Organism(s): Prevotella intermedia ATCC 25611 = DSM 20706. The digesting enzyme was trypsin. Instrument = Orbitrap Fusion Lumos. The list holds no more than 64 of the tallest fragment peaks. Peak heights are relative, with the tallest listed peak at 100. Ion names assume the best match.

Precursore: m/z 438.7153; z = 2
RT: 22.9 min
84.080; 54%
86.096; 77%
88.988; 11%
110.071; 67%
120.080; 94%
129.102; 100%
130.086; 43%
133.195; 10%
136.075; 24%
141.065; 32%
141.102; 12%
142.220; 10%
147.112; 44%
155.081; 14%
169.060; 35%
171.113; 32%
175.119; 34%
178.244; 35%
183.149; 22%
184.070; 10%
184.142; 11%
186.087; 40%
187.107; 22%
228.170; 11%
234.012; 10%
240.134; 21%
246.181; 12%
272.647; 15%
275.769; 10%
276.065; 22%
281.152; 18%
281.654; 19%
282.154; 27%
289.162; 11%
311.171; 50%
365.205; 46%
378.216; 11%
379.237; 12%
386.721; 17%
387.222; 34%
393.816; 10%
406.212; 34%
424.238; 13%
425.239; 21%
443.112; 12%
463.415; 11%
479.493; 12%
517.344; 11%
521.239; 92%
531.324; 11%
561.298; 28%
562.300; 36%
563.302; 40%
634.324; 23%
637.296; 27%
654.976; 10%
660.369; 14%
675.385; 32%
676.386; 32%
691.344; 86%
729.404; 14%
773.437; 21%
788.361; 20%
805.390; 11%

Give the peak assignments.
84.080,imm(K-NH3)
86.096,imm(L/I)
129.102,y1-H2O
130.086,y1-NH3
147.112,y1
169.060,b2-NH3
186.087,b2
228.170,y2-H2O
246.181,y2
406.212,y3
521.239,y4
634.324,y5
691.344,y6
788.361,y7-NH3
805.390,y7

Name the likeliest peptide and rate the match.
ANGLDC(+57.02)VK, 0.99

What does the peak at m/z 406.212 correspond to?
That's y3 at m/z 406.212, in other words the last 3 residues (CVK), charge 1+.

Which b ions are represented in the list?
b2.